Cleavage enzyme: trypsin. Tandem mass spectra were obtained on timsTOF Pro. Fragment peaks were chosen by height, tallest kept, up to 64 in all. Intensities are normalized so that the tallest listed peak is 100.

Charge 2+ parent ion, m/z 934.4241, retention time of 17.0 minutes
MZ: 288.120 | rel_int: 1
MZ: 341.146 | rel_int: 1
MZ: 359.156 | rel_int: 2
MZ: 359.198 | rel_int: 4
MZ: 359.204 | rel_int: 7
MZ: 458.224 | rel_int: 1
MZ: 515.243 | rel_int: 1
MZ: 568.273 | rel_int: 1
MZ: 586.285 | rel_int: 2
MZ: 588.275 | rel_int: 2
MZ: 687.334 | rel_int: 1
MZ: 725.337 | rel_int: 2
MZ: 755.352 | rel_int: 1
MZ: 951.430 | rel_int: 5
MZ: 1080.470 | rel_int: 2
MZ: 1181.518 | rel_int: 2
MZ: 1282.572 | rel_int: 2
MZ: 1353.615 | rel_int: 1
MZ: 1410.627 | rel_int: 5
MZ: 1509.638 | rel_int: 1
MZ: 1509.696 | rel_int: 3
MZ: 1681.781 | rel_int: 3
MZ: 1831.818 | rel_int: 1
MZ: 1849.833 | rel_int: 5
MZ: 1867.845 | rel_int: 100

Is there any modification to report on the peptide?
None to report.

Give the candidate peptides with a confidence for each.
ADTAVGATTEPEHGGDPSR (confidence 0.99)

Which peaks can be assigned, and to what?
288.120 (b3) | 341.146 (b4-H2O) | 359.156 (b4) | 359.204 (y3) | 458.224 (b5) | 515.243 (b6) | 568.273 (b7-H2O) | 586.285 (b7) | 588.275 (y6) | 687.334 (b8) | 725.337 (y7) | 755.352 (y15++) | 951.430 (y9) | 1080.470 (y10) | 1181.518 (y11) | 1282.572 (y12) | 1353.615 (y13) | 1410.627 (y14) | 1509.638 (b16) | 1509.696 (y15) | 1681.781 (y17) | 1867.845 (parent)

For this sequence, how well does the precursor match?
Calc. m/z 934.4245, error -0.4 ppm.

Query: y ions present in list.
y3, y6, y7, y9, y10, y11, y12, y13, y14, y15 and y17.

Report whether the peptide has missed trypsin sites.
The peptide contains none.